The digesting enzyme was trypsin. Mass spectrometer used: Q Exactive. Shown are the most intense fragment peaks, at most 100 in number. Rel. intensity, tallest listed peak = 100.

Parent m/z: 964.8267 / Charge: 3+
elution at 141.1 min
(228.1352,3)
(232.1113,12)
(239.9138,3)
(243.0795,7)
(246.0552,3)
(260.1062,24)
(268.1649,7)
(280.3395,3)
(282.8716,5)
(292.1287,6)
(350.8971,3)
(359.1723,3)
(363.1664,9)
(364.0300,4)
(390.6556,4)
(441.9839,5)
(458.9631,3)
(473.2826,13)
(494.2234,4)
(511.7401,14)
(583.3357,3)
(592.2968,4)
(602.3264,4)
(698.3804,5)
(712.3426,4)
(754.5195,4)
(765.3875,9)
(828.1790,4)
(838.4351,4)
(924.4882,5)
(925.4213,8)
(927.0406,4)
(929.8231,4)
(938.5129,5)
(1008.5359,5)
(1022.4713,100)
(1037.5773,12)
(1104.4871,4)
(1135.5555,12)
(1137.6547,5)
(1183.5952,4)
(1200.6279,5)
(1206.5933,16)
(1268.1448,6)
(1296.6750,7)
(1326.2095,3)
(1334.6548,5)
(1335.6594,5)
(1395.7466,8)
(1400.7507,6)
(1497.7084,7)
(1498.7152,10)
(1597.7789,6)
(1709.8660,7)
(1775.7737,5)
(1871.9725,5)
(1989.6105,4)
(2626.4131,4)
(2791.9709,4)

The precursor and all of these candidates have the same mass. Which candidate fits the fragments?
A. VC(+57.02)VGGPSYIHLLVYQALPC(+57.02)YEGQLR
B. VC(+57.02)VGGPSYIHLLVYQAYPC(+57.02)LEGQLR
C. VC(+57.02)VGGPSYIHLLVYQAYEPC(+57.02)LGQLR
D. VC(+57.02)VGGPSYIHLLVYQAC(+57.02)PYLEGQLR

Candidate A. How many b and y ions match? 18 for A, 14 for B, 13 for C and 14 for D.

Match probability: 0.99
Peaks accounted for: 1022.4713 [y8]; 260.1062 [b2]; 1206.5933 [y10]; 511.7401 [y8^2+]; 473.2826 [y4]; 1135.5555 [y9]; 232.1113 [a2]; 1498.7152 [y12 isotope]; 765.3875 [y6]; 363.1664 [internal YQA]; 925.4213 [y7]; 1395.7466 [b13]; 1296.6750 [b12]; 1497.7084 [y12]; 1709.8660 [y14]; 292.1287 [internal YQ]; 1335.6594 [y11 isotope]; 698.3804 [b13^2+]; 1334.6548 [y11]; 1183.5952 [b11]; 602.3264 [y5]; 592.2968 [b11^2+]; 359.1723 [b3]